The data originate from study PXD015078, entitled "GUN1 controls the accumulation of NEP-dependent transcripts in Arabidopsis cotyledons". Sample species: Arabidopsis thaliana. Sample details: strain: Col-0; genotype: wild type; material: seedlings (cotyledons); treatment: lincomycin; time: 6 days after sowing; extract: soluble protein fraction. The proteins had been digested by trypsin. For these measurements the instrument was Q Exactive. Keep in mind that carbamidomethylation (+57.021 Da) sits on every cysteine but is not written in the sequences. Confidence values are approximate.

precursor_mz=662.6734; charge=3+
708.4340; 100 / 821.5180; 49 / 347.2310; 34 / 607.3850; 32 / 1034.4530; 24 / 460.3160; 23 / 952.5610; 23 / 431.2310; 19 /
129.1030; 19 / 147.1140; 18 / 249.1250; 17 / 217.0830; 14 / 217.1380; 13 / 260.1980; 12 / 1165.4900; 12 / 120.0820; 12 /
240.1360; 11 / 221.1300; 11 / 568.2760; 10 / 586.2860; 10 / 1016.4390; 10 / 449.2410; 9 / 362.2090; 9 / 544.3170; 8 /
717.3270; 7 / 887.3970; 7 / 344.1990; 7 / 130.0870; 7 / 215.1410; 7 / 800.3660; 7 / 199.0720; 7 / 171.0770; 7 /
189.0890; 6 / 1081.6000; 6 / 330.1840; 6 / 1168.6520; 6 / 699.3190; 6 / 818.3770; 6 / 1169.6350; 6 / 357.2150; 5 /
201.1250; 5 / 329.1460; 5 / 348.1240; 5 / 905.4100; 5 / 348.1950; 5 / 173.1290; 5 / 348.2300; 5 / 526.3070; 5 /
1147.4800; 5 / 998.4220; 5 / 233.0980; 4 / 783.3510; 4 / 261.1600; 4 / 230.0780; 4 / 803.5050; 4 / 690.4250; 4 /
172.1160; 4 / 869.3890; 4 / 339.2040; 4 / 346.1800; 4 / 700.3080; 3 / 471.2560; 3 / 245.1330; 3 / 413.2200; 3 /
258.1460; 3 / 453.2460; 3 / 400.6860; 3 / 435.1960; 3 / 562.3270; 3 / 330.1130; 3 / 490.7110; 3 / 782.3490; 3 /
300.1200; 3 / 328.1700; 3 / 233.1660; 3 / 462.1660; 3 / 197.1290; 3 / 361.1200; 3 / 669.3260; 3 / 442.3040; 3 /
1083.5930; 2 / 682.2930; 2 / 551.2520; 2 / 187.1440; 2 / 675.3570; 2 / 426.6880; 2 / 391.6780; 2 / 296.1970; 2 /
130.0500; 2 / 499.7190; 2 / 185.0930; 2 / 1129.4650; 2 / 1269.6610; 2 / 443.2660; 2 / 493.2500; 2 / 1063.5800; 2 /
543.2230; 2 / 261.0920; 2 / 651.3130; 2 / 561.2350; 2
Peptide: EKVNDMTSEMITFLSIK
Certainty: 99%
Close rivals: -
Modified residues: none
Chemical formula: C86H144N20O29S2
Precursor mass error: +6.8 ppm
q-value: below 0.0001
Precursor neutral mass: 1984.998 Da
Ion assignments: 120.0820 (imm(F)); 129.1030 (y1-H2O); 130.0870 (y1-NH3); 147.1140 (y1); 171.0770 (internal TS-H2O); 173.1290 (internal LS-CO); 187.1440 (internal IT-CO); 189.0890 (internal TS); 197.1290 (internal IT-H2O); 199.0720 (internal SE-H2O); 201.1250 (internal LS); 215.1410 (internal IT); 217.0830 (internal SE); 217.1380 (internal MI-CO); 221.1300 (internal TF-CO); 230.0780 (internal ND); 233.0980 (internal MT); 233.1660 (internal FL-CO); 240.1360 (b2-H2O); 245.1330 (internal MI); 249.1250 (internal TF); 258.1460 (b2); 260.1980 (y2); 261.0920 (internal EM); 261.1600 (internal FL); 328.1700 (internal MIT-H2O); 329.1460 (internal VND); 330.1130 (internal DMT-H2O); 330.1840 (internal FLS-H2O); 339.2040 (b3-H2O); 344.1990 (internal ITF-H2O); 346.1800 (internal MIT); 347.2310 (y3); 348.1240 (internal DMT); 348.1950 (internal FLS); 357.2150 (b3); 361.1200 (internal NDM); 362.2090 (internal ITF); 400.6860 (b7-H2O++); 442.3040 (y4-H2O); 443.2660 (a4); 449.2410 (internal TFLS); 453.2460 (b4-H2O); 460.3160 (y4); 462.1660 (internal NDMT); 471.2560 (b4); 493.2500 (internal MITF); 568.2760 (b5-H2O); 586.2860 (b5); 607.3850 (y5); 690.4250 (y6-H2O); 699.3190 (b6-H2O); 700.3080 (b6-NH3); 708.4340 (y6); 717.3270 (b6); 800.3660 (b7-H2O); 803.5050 (y7-H2O); 818.3770 (b7); 821.5180 (y7); 887.3970 (b8-H2O); 905.4100 (b8); 952.5610 (y8); 1016.4390 (b9-H2O); 1034.4530 (b9); 1081.6000 (y9); 1147.4800 (b10-H2O); 1165.4900 (b10)